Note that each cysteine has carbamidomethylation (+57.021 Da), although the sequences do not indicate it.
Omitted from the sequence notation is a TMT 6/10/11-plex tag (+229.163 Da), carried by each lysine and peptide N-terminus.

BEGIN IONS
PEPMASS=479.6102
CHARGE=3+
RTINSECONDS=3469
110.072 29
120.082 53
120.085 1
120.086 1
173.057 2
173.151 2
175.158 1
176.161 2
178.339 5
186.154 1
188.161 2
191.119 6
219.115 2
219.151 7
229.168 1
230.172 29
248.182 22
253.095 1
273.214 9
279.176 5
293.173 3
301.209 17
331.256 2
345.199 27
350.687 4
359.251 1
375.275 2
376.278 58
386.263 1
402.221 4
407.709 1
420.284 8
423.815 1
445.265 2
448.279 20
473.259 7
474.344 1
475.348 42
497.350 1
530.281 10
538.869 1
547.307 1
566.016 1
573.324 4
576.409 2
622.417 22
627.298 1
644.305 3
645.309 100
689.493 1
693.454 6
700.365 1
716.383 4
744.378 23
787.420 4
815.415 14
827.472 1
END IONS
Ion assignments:
y1 +K	376.278
y2 +V	475.348
y3 +F	622.417
y4 +A	693.454
b1 +D	345.199
b2 +G	402.221
b3 +A	473.259
b4 +G	530.281
b5 +D	645.309
b6 +V	744.378
b7 +A	815.415
y1-NH3	359.251
b5-H2O	627.298
a3	445.265
a6	716.383
a7	787.420
internal GD	173.057
internal AF-CO	191.119
internal AF	219.115
immonium F	120.082
intact tag	230.172
Likeliest peptide: DGAGDVAFVK
Certainty: 99%
Modifications: only the fixed ones
Elemental formula: C59[13C]8H107N13[15N]2O19
Precursor mass error: +0.8 ppm
Bond coverage: 9 of 9
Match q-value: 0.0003
From protein: Serotransferrin (TF, P02787)
Position in protein: 216-225
Species: Homo sapiens
Observed mass: 1435.809 Da

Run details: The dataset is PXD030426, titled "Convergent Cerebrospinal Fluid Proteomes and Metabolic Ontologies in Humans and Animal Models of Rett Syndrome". Species in the dataset: Homo sapiens and Rattus norvegicus. Digested with trypsin. Which instrument and fragmentation? Orbitrap Fusion Lumos and HCD.